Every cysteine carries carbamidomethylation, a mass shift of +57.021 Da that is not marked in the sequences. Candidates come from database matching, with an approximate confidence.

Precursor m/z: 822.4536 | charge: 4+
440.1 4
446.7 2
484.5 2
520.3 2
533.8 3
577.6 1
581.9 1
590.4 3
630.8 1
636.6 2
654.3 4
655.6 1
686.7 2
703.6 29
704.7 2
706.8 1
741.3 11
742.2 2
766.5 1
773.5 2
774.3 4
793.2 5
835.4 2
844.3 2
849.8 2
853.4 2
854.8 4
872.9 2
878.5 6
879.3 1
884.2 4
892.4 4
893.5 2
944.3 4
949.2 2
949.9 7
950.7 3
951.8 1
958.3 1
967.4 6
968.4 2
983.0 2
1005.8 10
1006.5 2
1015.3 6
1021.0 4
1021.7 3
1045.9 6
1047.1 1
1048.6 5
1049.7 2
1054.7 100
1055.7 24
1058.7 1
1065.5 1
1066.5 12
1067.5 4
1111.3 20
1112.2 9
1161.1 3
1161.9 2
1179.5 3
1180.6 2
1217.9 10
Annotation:
m/z 1054.7: y19++
m/z 703.6: y19+++
m/z 1111.3: y20++ +L
m/z 741.3: y20+++
m/z 1217.9: y23++ +GGV
m/z 440.1: b5
m/z 654.3: b7 +TI
m/z 853.4: b9 +AQ
m/z 967.4: b11 +GG
m/z 1066.5: b12 +V
m/z 1179.5: b13 +L
m/z 835.4: b9-H2O
m/z 1048.6: b12-H2O
m/z 968.4: b11 M+1
m/z 1049.7: b12-H2O M+1
m/z 1067.5: b12 M+1
m/z 1180.6: b13 M+1
Potential peptides:
- LLGGVTIAQGGVLPNIQAVLLPKKS[Phospho]S[Phospho]ATVGPK (40%)
- LLGGVTIAQGGVLPNIQAVLLPKKSS[Phospho]AT[Phospho]VGPK (30%)
- LLGGVTIAQGGVLPNIQAVLLPKKS[Phospho]SAT[Phospho]VGPK (25%)
The doubt is over which residue is modified.
Measured neutral mass: 3285.785 Da

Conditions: Source species: Mus musculus. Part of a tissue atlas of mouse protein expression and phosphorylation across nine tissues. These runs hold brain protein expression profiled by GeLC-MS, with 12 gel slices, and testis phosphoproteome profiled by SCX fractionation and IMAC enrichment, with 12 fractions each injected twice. The sample: run type: fraction series; material: testis; extract: phosphopeptides, SCX-IMAC enrichment; fraction: 6. Digestion was done with trypsin. Instrument: LTQ Orbitrap (fragmentation by CID). MS2 resolution: low (0.5 m/z tolerance).